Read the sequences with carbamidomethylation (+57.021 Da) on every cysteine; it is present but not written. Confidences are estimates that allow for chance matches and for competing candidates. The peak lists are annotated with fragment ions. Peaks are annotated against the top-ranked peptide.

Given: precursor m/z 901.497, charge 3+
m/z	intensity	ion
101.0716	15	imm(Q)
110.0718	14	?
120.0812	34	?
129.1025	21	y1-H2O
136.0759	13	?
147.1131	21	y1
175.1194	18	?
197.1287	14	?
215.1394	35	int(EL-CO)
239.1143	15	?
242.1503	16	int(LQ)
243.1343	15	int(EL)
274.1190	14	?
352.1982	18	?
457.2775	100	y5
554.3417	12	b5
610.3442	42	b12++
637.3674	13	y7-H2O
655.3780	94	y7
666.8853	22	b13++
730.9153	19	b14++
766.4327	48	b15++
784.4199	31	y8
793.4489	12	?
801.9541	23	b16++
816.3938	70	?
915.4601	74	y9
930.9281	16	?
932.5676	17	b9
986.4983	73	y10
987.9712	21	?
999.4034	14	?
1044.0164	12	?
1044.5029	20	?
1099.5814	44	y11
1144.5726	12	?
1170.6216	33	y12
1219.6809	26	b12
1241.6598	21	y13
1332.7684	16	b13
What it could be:
1. GLQVRPAPLSAELQAALAMEPTPGGVK at M+1 (0.90)
Molecular formula: C119H201N33O36S | Theoretical neutral mass: 2700.4633 Da | Intensity explained: 72% | Cleavages seen: 13 of 26 | Species: Homo sapiens | Observed mass: 2701.469 Da (M+1 peak) | Order taken from the database: G1-R5, P6-L9, S10-E12, P21-T22, P23-V26

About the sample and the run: Species: Homo sapiens. Experimental condition: material: bladder tissue; method: LC-MS/MS, Q Exactive HF. Proteins were digested with trypsin. Fragmentation by HCD.